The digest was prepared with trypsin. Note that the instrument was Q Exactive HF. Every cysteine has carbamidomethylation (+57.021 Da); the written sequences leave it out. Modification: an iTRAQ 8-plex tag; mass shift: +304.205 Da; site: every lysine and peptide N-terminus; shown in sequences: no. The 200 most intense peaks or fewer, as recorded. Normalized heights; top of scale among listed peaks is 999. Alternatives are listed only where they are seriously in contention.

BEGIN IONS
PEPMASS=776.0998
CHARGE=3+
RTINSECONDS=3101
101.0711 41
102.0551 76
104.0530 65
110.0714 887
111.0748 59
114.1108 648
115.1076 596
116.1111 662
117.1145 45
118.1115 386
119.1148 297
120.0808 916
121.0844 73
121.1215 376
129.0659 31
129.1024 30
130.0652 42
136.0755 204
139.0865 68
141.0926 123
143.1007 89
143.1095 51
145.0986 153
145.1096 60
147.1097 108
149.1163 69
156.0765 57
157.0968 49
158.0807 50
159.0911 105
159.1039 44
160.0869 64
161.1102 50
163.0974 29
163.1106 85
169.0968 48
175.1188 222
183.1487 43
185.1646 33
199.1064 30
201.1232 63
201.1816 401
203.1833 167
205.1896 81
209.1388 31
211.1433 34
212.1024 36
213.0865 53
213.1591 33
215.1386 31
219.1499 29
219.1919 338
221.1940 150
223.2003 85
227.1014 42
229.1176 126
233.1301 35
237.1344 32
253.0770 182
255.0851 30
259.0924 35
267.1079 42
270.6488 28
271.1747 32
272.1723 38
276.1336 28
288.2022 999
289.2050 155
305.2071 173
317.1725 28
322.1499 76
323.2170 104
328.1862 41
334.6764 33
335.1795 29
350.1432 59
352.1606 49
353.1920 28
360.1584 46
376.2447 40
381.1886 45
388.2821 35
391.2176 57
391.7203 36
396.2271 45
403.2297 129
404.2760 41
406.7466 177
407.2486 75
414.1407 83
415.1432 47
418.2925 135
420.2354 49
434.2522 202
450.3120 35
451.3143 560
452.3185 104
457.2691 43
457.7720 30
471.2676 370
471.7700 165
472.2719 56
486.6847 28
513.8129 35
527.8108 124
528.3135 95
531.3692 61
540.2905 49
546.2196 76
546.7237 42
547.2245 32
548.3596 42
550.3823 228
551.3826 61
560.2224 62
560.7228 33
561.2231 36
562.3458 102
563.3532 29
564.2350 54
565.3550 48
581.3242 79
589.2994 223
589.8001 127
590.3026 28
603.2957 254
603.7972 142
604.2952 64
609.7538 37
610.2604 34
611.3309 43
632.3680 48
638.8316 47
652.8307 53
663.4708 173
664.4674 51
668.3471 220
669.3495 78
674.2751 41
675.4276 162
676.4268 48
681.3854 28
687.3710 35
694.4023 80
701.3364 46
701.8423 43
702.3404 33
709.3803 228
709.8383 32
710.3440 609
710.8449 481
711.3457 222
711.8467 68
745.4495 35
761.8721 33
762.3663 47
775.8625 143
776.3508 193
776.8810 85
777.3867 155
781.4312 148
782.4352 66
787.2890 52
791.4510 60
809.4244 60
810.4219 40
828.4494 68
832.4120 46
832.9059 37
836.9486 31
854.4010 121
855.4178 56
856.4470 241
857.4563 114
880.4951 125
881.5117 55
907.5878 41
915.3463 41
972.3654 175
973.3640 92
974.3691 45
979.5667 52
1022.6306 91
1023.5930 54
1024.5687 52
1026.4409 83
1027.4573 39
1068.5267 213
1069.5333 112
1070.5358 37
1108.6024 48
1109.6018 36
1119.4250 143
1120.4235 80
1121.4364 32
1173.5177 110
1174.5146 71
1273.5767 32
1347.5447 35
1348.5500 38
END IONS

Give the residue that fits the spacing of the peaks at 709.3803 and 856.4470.
Observed difference: 147.0667. Matching residue: phenylalanine (F). Residue mass: 147.0684.

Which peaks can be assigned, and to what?
451.3143: y1
550.3823: y2
663.4708: y3
907.5878: y5
1022.6306: y6
434.2522: b1
581.3242: b2
709.3803: b3
856.4470: b4
1068.5267: b6
603.2957: b7++
652.8307: b8++
710.3440: b9++
832.4120: b11++
701.3364: b9-H2O++
681.3854: a3
828.4494: a4
350.1432: int PDH
352.1606: int DHV
360.1584: int DMI
101.0711: imm Q
102.0551: imm E
104.0530: imm M
110.0714: imm H
114.1108: tag reporter
115.1076: tag reporter
116.1111: tag reporter
117.1145: tag reporter
118.1115: tag reporter
119.1148: tag reporter
121.1215: tag reporter
111.0748: imm H 13C
452.3185: y1 13C
551.3826: y2 13C
603.7972: b7++ 13C
604.2952: b7++ 13C2
701.8423: b9-H2O++ 13C
702.3404: b9-H2O++ 13C2
710.8449: b9++ 13C
711.3457: b9++ 13C2
711.8467: b9++ 13C3
857.4563: b4 13C
1069.5333: b6 13C
1070.5358: b6 13C2

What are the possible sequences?
EFQFPDHVDMILVK 99%

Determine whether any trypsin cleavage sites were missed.
No.